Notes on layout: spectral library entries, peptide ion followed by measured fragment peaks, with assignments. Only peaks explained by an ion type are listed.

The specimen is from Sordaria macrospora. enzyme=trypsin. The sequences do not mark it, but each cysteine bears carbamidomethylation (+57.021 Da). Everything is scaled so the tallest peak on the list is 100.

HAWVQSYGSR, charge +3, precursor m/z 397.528
84.0436; 95 <imm. Q-NH3>
101.0711; 85 <imm. Q>
110.0717; 60 <imm. H>
136.0757; 68 <imm. Y>
158.0923; 9 <y1-NH3>
175.1192; 34 <y1>
181.1097; 10 <a2>
209.1032; 85 <b2>
302.1465; 14 <y3-NH3>
319.1725; 95 <y3>
377.1738; 40 <b3-H2O>
395.1828; 58 <b3>
482.2382; 46 <y4>
494.2500; 62 <b4>
551.2526; 22 <y5-H2O>
569.2683; 100 <y5>
680.2976; 32 <y6-NH3>
Chance of being right: 99%

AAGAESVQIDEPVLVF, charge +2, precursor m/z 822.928
120.0810; 18 <imm. F>
166.0859; 25 <y1>
169.1334; 49 <int PV-CO>
185.1647; 36 <int VL-CO>
197.1286; 39 <int PV>
200.1029; 9 <b3>
213.1596; 23 <int VL>
228.1331; 4 <int VQ>
245.0765; 11 <int DE>
265.1547; 46 <y2>
271.1400; 8 <b4>
310.2116; 29 <int PVL>
342.1292; 21 <int DEP>
358.1598; 3 <int IDE>
382.1704; 3 <b5-H2O>
400.1808; 12 <b5>
441.1984; 8 <int DEPV>
455.2161; 7 <int IDEP>
486.2197; 4 <int QIDE>
568.2742; 22 <b7-H2O>
586.2834; 21 <b7>
696.3300; 15 <b8-H2O>
714.3413; 48 <b8>
809.4100; 14 <b9-H2O>
827.4236; 38 <b9>
942.4485; 22 <b10>
1053.4818; 22 <b11-H2O>
1071.4945; 100 <b11>
1168.5527; 5 <b12>
1250.5930; 14 <b13-NH3>
1267.6188; 36 <b13>
1268.6218; 47 <b13 M+1>
1363.6841; 4 <b14-NH3>
Chance of being right: 99%